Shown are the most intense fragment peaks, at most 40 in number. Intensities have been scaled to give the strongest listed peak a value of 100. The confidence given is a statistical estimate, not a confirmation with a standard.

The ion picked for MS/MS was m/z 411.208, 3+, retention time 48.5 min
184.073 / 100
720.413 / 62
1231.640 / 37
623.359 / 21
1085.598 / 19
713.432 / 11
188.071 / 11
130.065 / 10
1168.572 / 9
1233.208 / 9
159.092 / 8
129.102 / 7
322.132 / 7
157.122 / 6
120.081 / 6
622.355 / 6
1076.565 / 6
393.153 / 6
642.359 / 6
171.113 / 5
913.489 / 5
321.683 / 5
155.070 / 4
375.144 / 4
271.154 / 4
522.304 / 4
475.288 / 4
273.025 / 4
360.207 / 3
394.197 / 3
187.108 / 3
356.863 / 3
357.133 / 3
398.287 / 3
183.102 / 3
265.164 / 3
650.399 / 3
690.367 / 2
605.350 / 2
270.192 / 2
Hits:
  RIKEDVGDNW, probability 90%
PTMs: none | Formula: C53H82N16O18 | Theoretical neutral mass: 1230.5993 Da | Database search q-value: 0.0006 | From protein: Protein Hook homolog 1 (HOOK1, Q9UJC3) | Residues: 62-71 | Species: Homo sapiens | Precursor neutral mass: 1230.602 Da | Order not shown by the fragments: R1-I2, E4-D5, V6-D8, N9-W10
Peak assignments: 270.192 b(2), 398.287 b(3), 642.359 b(5), 321.683 b(5)^2, 913.489 b(8), 159.092 immonium W

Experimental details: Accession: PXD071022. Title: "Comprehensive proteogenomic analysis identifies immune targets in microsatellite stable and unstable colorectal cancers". Organism of origin: Homo sapiens. Which protease was used? None; the peptides were measured undigested. What were the spectra measured on? Orbitrap Ascend.